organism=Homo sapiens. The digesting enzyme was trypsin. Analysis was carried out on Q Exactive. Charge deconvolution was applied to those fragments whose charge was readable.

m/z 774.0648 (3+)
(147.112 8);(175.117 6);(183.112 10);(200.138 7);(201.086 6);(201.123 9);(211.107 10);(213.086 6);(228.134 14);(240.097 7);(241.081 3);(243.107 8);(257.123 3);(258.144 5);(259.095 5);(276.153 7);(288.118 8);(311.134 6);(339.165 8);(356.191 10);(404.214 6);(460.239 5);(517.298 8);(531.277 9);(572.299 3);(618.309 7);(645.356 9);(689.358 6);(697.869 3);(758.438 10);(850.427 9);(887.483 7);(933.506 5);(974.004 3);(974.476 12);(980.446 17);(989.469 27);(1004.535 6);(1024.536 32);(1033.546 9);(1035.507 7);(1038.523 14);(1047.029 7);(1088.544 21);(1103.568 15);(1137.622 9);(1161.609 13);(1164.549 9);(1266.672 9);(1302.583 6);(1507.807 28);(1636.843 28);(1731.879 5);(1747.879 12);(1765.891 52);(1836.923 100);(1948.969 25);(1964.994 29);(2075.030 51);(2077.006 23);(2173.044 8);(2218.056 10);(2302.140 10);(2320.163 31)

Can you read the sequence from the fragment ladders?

Precursor m/z 774.0648 at 3+ works out to 2319.173 Da neutral mass.

y series | from C-terminus | start H2O + H+ (19.018):
y1 147.112: +128.094 = K
y2 276.153: +129.041 = E
y3 404.214: +128.061 = Q
y4 517.298: +113.084 = L/I
y5 645.356: +128.058 = Q
y6 758.438: +113.082 = L/I
y7 887.483: +129.045 = E
y8 1024.536: +137.053 = H
y9 1137.622: +113.086 = L/I
y10 1266.672: +129.050 = E
y12 1507.807: +241.135 = a gap, perhaps L/I + Q
y13 1636.843: +129.036 = E
y14 1765.891: +129.048 = E
y15 1836.923: +71.032 = A
y16 1964.994: +128.071 = Q
The gap from the last y ion to the whole peptide (MH+) is 355.19, which corresponds to an open gap

b-ion series, N-terminus onward, starting at 1.007 (a proton):
b2 228.134: +227.127 = a gap, perhaps A + R, or L/I + N, or Q + V
b3 356.191: +128.057 = Q

These singly charged ions give only part of the sequence: <gap 227.127>QQAEE<gap 241.135>ELHELQLQEK. Any L could be I.

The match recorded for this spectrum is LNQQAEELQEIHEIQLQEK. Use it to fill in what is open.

LN weighs 227.127, for the gap of 227.127.
LQ weighs 241.143, for the gap of 241.135.
Its calculated mass is 2319.171 Da, and the precursor gives 2319.173.

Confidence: very strong
Fragment annotation: y15 = 1836.923, y14 = 1765.891, y17-H2O = 2075.030, y8 = 1024.536, prec = 2320.163, y16 = 1964.994, y13 = 1636.843, y12 = 1507.807, b2 = 228.134, y17-NH3++ = 1038.523, y16-NH3++ = 974.476, y14-H2O = 1747.879, y6 = 758.438, b2-NH3 = 211.107, b3 = 356.191, y9 = 1137.622, y10 = 1266.672, y5 = 645.356, y4 = 517.298, b3-NH3 = 339.165, y1 = 147.112, int(NQ) = 243.107, y17++ = 1047.029, y2 = 276.153, a2 = 200.138, y7 = 887.483, int(AE) = 201.086, y3 = 404.214, y11-NH3++ = 689.358, y2-H2O = 258.144, int(QQ) = 257.123, y16-H2O++ = 974.004, y11++ = 697.869